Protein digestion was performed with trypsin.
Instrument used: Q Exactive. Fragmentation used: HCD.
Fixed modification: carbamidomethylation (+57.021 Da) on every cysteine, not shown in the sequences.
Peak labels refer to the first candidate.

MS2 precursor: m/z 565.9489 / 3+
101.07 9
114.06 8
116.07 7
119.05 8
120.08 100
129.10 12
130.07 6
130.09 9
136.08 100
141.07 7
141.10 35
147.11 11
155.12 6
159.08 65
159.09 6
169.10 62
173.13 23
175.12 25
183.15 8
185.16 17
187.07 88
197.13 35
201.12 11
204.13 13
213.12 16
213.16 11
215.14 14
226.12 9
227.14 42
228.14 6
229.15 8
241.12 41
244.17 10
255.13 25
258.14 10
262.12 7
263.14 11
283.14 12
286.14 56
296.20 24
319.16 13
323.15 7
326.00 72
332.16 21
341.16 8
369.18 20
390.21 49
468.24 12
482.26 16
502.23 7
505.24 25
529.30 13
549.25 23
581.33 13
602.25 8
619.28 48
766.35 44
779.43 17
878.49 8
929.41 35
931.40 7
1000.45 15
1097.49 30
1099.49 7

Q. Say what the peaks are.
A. 136.08 immonium Y, 120.08 immonium F, 187.07 b2, 159.08 a2, 169.10 PA internal, 286.14 b3, 390.21 y3, 619.28 y5, 766.35 y6, 141.10 PA-CO internal, 929.41 y7, 197.13 VP internal, 1097.49 y9, 175.12 y1, 505.24 y4, 549.25 y9 2+, 173.13 TV-CO internal, 332.16 PAY internal, 185.16 VI-CO internal, 482.26 b5-H2O, 1000.45 y8, 215.14 IT internal, 581.33 b6-H2O, 201.12 TV internal, 213.16 VI internal, 258.14 a3, 101.07 immonium Q, 602.25 y5-NH3, 262.12 FN internal

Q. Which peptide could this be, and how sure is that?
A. DAVITVPAYFNDSQR (almost certain)

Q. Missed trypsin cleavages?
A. Zero missed sites.

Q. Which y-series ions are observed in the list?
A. y1, y3, y4, y5, y6, y7, y8 and y9.